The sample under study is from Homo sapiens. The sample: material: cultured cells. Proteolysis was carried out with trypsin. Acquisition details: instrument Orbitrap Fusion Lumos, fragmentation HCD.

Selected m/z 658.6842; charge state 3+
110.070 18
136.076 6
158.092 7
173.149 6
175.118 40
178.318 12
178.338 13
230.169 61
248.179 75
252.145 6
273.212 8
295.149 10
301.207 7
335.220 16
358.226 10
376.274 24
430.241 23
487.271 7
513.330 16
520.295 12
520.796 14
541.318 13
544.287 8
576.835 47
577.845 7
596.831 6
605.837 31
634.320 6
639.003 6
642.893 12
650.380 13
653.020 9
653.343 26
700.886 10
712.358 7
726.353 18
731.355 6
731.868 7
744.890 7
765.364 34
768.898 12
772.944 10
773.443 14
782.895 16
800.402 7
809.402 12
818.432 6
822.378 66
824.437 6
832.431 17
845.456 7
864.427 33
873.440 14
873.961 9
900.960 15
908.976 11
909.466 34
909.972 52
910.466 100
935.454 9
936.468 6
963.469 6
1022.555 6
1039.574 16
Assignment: [+229.1629]-AENYDIPSADRHK[+229.1629]
Certainty: high
Also possible: nothing close
Calculated monoisotopic mass: 1973.0372 Da | Error: -3.3 ppm | Bonds covered: 8 of 12 | Species: Homo sapiens | Observed mass: 1973.031 Da
Explained peaks: b(5) 822.38 | intact tag 230.17 | y(8)++ 576.84 | y(1) 376.27 | b(2) 430.24 | immonium H 110.07 | y(2) 513.33 | y(3)++ 335.22 | y(7) 1039.57 | y(7)++ iso1 520.80 | y(7)++ 520.30 | b(6) 935.45 | precursor-NH3+++ 653.02 | a(1) 273.21 | b(3) 544.29 | b(1) 301.21 | b(11)++ 731.36 | immonium Y 136.08 | y(7)-NH3 1022.56